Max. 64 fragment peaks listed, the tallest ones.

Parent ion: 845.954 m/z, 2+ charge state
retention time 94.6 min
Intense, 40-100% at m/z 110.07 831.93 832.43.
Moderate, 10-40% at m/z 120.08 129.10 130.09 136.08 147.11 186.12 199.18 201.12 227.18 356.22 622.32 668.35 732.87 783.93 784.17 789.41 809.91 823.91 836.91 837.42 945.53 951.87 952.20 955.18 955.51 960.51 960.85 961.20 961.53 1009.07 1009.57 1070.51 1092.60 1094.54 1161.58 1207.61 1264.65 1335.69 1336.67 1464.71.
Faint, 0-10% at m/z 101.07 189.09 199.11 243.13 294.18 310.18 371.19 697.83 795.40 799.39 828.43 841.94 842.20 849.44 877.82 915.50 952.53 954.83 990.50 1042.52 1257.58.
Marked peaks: 147.11 -> y1 +K, 832.43 -> y7, 945.53 -> y8 +I, 1092.60 -> y9 +F, 1207.61 -> y10 +D, 1264.65 -> y11 +G, 1335.69 -> y12 +A, 668.35 -> y12^2+, 1464.71 -> y13 +E, 732.87 -> y13^2+, 789.41 -> y14^2+ +L, 227.18 -> b2 +LL, 356.22 -> b3 +E, 1161.58 -> b11, 129.10 -> y1-H2O, 130.09 -> y1-NH3, 199.18 -> a2, 837.42 -> precursor-NH3^2+, 371.19 -> internal-LEAG, 101.07 -> imm(Q), 120.08 -> imm(F)
Assignment: LLEAGDFICQALNRK
Confidence: 99%
Mods: none
Chemical formula: C74H123N21O22S
Matched intensity: 40%
Protein match: Hydroxymethylglutaryl-CoA lyase, mitochondrial (Hmgcl, P38060)
Species: Mus musculus

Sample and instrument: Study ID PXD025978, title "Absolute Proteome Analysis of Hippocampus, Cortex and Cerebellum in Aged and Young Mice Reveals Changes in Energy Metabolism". The sample under study is from Mus musculus. Sample conditions: strain: C57BL/10J; extract: SDS lysate, MED FASP LysC and trypsin digest. Digest: trypsin. These are HCD spectra acquired on Q Exactive HF.